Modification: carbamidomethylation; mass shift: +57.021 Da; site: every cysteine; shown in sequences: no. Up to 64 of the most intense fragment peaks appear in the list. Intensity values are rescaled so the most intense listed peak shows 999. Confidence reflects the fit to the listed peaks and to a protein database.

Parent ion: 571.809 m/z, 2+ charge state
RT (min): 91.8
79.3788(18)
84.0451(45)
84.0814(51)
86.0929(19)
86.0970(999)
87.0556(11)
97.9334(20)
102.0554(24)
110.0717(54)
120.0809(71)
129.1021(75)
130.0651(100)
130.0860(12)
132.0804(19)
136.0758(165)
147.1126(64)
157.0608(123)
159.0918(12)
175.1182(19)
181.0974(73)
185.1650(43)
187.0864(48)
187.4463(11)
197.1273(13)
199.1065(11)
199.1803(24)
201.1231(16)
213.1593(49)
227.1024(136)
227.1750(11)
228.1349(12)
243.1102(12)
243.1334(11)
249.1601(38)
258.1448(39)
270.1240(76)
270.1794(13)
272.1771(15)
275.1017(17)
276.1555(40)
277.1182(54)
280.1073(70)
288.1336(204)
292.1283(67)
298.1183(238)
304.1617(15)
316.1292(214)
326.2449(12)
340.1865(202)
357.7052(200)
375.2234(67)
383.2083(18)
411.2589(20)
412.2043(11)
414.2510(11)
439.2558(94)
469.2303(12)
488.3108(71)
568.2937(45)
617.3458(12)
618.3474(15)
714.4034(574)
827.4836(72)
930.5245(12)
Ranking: {"EWIPEIVEK": "confident, 99%"}
Modifications: none | Formula: C54H83N11O16 | Theoretical neutral mass: 1141.6019 Da | Intensity explained: 73% | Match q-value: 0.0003 | From protein: methylmalonate-semialdehyde dehydrogenase (CoA acylating) (NEMVEDRAFT_v1g177644, A7RGP1) | Protein positions: 327-335 | Measured neutral mass: 1141.603 Da
What each peak is: 84.0451 E-18 immonium | 84.0814 K-17 immonium | 86.0970 L/I immonium | 102.0554 a1 | 129.1021 y1-18 | 130.0860 y1-17 | 147.1126 y1 | 159.0918 W immonium | 185.1650 internal IV-28 | 199.1065 internal PE-28 | 213.1593 internal IV | 227.1024 internal PE | 243.1334 internal EI | 258.1448 y2-18 | 276.1555 y2 | 288.1336 a2 | 298.1183 b2-18 | 316.1292 b2 | 340.1865 internal IPE | 357.7052 y6(2+) | 375.2234 y3 | 414.2510 y7(2+) | 439.2558 internal PEIV | 488.3108 y4 | 568.2937 internal PEIVE | 617.3458 y5 | 714.4034 y6 | 827.4836 y7

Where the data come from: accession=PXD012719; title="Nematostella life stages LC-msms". The origin of the sample is Nematostella vectensis. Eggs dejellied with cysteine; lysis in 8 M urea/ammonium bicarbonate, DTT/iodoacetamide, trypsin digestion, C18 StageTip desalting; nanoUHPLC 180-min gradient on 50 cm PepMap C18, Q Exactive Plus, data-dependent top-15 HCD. Digested with trypsin. Which fragmentation method? HCD.